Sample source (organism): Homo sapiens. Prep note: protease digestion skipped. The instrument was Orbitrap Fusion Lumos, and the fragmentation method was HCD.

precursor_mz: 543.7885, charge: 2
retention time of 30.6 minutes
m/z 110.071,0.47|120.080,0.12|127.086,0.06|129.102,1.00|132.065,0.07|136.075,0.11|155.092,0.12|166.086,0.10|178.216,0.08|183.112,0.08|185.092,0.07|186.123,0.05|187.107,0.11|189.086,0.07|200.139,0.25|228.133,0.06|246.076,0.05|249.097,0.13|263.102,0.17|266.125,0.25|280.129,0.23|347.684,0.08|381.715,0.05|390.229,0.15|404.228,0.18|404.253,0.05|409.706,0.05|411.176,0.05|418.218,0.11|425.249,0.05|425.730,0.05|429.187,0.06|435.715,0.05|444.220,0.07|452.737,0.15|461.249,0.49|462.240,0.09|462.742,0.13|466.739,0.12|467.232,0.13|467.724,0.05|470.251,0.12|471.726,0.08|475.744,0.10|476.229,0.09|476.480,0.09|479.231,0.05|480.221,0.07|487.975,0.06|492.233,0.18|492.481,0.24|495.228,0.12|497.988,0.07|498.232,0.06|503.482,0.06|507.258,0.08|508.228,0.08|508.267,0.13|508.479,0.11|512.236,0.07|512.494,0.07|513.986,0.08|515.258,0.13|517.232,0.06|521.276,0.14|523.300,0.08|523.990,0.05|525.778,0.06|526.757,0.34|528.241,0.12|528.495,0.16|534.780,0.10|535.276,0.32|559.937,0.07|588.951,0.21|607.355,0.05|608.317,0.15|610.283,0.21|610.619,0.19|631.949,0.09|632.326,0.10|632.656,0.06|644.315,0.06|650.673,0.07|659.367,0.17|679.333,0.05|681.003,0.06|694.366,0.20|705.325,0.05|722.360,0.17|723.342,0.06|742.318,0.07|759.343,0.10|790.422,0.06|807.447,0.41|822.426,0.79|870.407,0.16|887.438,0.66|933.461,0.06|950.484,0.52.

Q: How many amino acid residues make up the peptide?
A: 9 residues.

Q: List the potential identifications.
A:
1. AKKDNHLNF (prob. 99%)

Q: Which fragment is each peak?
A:
* 110.071 = H immonium
* 120.080 = F immonium
* 166.086 = y1
* 183.112 = b2-NH3
* 200.139 = b2
* 263.102 = y2-NH3
* 280.129 = y2
* 347.684 = b6^2+
* 404.228 = b7^2+
* 425.249 = b4-H2O
* 444.220 = y7^2+
* 452.737 = b8-NH3^2+
* 461.249 = b8^2+
* 480.221 = int(DNHL)
* 495.228 = int(KDNH)
* 508.267 = y8^2+
* 534.780 = p-H2O^2+
* 535.276 = p-NH3^2+
* 644.315 = y5
* 694.366 = b6
* 742.318 = y6-NH3
* 759.343 = y6
* 790.422 = b7-NH3
* 807.447 = b7
* 870.407 = y7-NH3
* 887.438 = y7